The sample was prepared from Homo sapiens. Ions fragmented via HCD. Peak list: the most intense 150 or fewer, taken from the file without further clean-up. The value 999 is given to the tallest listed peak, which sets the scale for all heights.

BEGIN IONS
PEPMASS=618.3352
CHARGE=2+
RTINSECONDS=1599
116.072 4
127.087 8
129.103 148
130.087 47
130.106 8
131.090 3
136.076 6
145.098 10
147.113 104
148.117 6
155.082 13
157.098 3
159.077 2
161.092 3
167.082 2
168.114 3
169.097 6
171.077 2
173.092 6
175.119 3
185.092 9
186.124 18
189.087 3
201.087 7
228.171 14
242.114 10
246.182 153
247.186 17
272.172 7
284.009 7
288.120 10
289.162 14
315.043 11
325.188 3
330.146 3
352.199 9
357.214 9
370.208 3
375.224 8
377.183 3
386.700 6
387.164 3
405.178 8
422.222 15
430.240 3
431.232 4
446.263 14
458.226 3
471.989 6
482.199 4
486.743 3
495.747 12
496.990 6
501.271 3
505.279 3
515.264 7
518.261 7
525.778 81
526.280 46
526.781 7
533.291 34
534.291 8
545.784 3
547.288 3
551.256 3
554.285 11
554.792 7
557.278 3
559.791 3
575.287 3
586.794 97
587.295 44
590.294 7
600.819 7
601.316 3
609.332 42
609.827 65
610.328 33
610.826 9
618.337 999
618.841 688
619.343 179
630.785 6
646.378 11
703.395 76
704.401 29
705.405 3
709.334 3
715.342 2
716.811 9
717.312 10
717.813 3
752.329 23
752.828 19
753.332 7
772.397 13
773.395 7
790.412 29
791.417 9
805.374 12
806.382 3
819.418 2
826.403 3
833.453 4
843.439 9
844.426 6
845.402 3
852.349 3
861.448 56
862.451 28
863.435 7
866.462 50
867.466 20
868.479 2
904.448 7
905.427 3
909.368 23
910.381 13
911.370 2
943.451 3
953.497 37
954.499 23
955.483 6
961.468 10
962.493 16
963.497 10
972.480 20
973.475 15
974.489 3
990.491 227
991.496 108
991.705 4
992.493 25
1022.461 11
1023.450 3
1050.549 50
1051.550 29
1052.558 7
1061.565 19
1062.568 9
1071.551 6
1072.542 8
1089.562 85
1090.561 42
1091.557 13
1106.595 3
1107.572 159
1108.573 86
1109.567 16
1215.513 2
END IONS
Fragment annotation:
127.087	int GP-CO
129.103	y(1)-H2O
130.087	y(1)-NH3
130.106	y(1)-H2O isotope
131.090	y(1)-NH3 isotope
136.076	Imm-Y
147.113	y(1)
148.117	y(1) isotope
155.082	int GP
157.098	int PS-CO
159.077	int SA
167.082	int PS-H2O
168.114	b(2)-H2O
169.097	b(2)-NH3
173.092	int AE-CO
185.092	int PS
186.124	b(2)
201.087	int AE
228.171	y(2)-H2O
242.114	int GPS
246.182	y(2)
247.186	y(2) isotope
288.120	int SAE
357.214	y(3)-H2O
370.208	b(4)
375.224	y(3)
386.700	b(8)-H2O++
405.178	int GPSY
422.222	b(9)-H2O++
431.232	b(9)++
446.263	y(4)
486.743	b(10)-H2O++
495.747	b(10)++
515.264	b(5)-H2O
518.261	int PSYGL
525.778	y(10)++
526.280	y(10)++ isotope
526.781	y(10)++ 2nd isotope
533.291	y(5)
534.291	y(5) isotope
554.285	y(11)++
554.792	y(11)++ isotope
590.294	b(6)
609.332	parent-H2O++
609.827	parent-NH3++
610.328	parent-NH3++ isotope
610.826	parent-NH3++ 2nd isotope
618.337	parent++
618.841	parent++ isotope
619.343	parent++ 2nd isotope
646.378	y(6)
703.395	y(7)
704.401	y(7) isotope
705.405	y(7) 2nd isotope
772.397	b(8)-H2O
773.395	b(8)-H2O isotope
790.412	b(8)
791.417	b(8) isotope
833.453	a(9)
843.439	b(9)-H2O
844.426	b(9)-NH3
861.448	b(9)
862.451	b(9) isotope
866.462	y(8)
867.466	y(8) isotope
953.497	y(9)
954.499	y(9) isotope
962.493	a(10)
963.497	a(10) isotope
972.480	b(10)-H2O
990.491	b(10)
991.496	b(10) isotope
992.493	b(10) 2nd isotope
1050.549	y(10)
1051.550	y(10) isotope
1052.558	y(10) 2nd isotope
1061.565	a(11)
1062.568	a(11) isotope
1071.551	b(11)-H2O
1072.542	b(11)-NH3
1089.562	b(11)
1090.561	b(11) isotope
1091.557	b(11) 2nd isotope
1107.572	y(11)
1108.573	y(11) isotope
1109.567	y(11) 2nd isotope
Proposed sequence: KGPSYGLSAEVK (99%)
Formula: C55H90N14O18
Error: +0.1 ppm
Observed mass: 1234.656 Da